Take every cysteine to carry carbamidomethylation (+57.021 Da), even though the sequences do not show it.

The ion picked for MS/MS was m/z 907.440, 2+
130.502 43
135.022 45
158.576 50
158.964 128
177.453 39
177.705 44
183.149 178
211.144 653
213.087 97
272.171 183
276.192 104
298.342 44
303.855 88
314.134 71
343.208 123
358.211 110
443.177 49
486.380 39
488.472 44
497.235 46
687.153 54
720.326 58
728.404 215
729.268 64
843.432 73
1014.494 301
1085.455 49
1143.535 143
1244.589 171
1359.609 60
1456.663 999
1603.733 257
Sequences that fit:
1. LPEMSIEVHGSNGTMLV - possible, 60%
Precursor neutral mass: 1812.865 Da
Peaks accounted for:
130.502 43 ?
135.022 45 ?
158.576 50 ?
158.964 128 ?
177.453 39 ?
177.705 44 ?
183.149 178 a2
211.144 653 b2
213.087 97 ?
272.171 183 ?
276.192 104 ?
298.342 44 ?
303.855 88 ?
314.134 71 ?
343.208 123 ?
358.211 110 ?
443.177 49 ?
486.380 39 ?
488.472 44 ?
497.235 46 ?
687.153 54 ?
720.326 58 ?
728.404 215 ?
729.268 64 ?
843.432 73 ?
1014.494 301 y10
1085.455 49 ?
1143.535 143 y11
1244.589 171 ?
1359.609 60 ?
1456.663 999 ?
1603.733 257 y15

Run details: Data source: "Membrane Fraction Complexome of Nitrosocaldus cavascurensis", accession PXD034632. The sample is from Candidatus Nitrosocaldus cavascurensis. Experimental condition: material: cell membrane fraction; medium: freshwater medium with 1 mM ammonium chloride and 1 mM pyruvate; setting: bioreactor batch culture at 68 °C, pH 7.0; extract: n-dodecyl-beta-D-maltoside solubilized membrane proteins, blue-native PAGE gel bands. Protein digestion was performed with trypsin. Source instrument: Q Exactive HF. These are deconvoluted peaks, so an ion of higher charge, the precursor included, can appear at its 1+ m/z.